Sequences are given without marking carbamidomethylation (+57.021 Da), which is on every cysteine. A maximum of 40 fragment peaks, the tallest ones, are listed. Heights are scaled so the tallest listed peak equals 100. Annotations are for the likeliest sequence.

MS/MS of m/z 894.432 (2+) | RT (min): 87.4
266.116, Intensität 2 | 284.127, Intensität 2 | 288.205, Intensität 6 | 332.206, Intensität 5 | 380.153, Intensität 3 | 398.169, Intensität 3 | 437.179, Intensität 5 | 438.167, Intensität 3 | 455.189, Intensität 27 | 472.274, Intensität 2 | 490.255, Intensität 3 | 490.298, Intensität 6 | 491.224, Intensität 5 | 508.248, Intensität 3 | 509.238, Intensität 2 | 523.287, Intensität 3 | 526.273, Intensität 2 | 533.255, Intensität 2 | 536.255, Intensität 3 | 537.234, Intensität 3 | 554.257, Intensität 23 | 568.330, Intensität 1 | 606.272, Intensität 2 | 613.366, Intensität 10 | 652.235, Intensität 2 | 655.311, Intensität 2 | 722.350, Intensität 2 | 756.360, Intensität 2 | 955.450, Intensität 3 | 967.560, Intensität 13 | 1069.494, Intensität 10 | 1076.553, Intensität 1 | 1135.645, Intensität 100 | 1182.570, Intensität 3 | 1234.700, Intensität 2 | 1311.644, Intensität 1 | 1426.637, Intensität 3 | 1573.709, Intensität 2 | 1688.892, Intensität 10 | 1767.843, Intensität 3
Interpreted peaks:
  655.31 y5
  756.36 y6
  955.45 y8
  1069.49 y9
  1182.57 y10
  1311.64 y11
  1426.64 y12
  1573.71 y13
  606.27 b5
Suggested sequence: LTFDEINAQTYMDVK
Conf.: 0.90
Modified residues: none; Molecular formula: C79H122N18O27S; Explained intensity: 10%; Order not shown by the fragments: L1-T2, A8-Q9, Y11-K15

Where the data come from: Conditions of this sample: organism: Physcomitrella patens. Enzyme used for proteolysis: trypsin. The spectra were recorded on TripleTOF 5600.